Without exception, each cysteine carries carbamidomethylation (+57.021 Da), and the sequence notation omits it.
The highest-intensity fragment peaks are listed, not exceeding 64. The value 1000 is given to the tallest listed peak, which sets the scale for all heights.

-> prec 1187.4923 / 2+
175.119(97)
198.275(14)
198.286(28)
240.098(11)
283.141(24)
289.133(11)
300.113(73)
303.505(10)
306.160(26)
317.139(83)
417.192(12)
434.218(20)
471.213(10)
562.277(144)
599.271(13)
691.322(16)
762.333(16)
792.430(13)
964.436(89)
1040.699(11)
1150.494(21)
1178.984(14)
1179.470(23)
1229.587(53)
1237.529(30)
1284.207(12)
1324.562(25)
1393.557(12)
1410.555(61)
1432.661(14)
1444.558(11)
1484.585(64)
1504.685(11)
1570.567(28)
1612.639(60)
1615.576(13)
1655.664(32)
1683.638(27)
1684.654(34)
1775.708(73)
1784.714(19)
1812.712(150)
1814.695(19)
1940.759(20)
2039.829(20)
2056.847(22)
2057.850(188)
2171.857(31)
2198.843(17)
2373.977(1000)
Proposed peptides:
1) CRPGQYQCSSGECIEQQMR, confident
Elemental formula: C92H148N32O34S4
Calculated monoisotopic mass: 2372.9719 Da
Precursor error: -0.8 ppm
Intensity explained: 85%
Bond coverage: 15 of 18
Assignments: 175.119 [y1] | 283.141 [internal PGQ] | 289.133 [y2-NH3] | 300.113 [b2-NH3] | 306.160 [y2] | 317.139 [b2] | 417.192 [y3-NH3] | 434.218 [y3] | 471.213 [b4] | 562.277 [y4] | 599.271 [b5] | 691.322 [y5] | 762.333 [b6] | 964.436 [y7] | 1150.494 [y9] | 1178.984 [prec-NH3^2] | 1237.529 [y10] | 1324.562 [y11] | 1410.555 [b12] | 1484.585 [y12] | 1570.567 [b13] | 1612.639 [y13] | 1775.708 [y14] | 1784.714 [a15] | 1812.712 [b15] | 1940.759 [b16] | 2039.829 [y17-H2O] | 2057.850 [y17] | 2373.977 [prec]

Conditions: The sample is from Schistosoma mansoni. Sample details: material: esophageal fragment; time: adult, 45 days after mouse infection. The peptides result from digestion with trypsin.